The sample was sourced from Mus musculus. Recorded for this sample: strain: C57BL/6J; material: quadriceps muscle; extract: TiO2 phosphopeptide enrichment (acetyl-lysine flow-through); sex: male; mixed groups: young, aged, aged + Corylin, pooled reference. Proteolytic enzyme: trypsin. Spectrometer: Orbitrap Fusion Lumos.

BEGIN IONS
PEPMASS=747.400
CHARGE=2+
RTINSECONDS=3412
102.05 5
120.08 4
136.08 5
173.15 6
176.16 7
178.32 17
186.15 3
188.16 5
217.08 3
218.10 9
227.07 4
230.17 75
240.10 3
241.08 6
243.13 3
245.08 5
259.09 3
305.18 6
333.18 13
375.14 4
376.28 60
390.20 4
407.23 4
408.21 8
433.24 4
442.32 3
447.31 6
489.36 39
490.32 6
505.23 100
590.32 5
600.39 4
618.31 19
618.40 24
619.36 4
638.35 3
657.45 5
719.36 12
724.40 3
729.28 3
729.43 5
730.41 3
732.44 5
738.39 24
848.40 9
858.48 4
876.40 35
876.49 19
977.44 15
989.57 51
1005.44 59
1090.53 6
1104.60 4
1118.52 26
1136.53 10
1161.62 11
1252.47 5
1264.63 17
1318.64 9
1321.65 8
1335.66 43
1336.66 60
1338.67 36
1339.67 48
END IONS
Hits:
1. (+229.16)-CGDLEEELK(+229.16), probability 99%
PTMs: a TMT 6/10/11-plex tag on the N-terminus and a TMT 6/10/11-plex tag on K9
Elemental formula: C58[13C]8H110N12[15N]2O22S
Share of listed intensity explained: 63%
Bonds covered: 7 of 8
Measured neutral mass: 1492.785 Da
Order taken from the database: none
Annotated peaks: {"E immonium": 102.05, "tag ion": 230.17, "internal EE-H2O": 241.08, "internal LE": 243.13, "internal EE": 259.09, "a_1": 305.18, "b_1": 333.18, "y_1": 376.28, "b_2": 390.20, "y_2": 489.36, "b_3": 505.23, "a_4": 590.32, "y_3-H2O": 600.39, "b_4": 618.31, "y_3": 618.40, "y_4-H2O": 729.43, "precursor-H2O²⁺": 738.39, "a_6": 848.40, "y_5-H2O": 858.48, "b_6": 876.40, "y_5": 876.49, "a_7": 977.44, "y_6": 989.57, "b_7": 1005.44, "a_8": 1090.53, "y_7": 1104.60, "b_8": 1118.52, "y_8": 1161.62}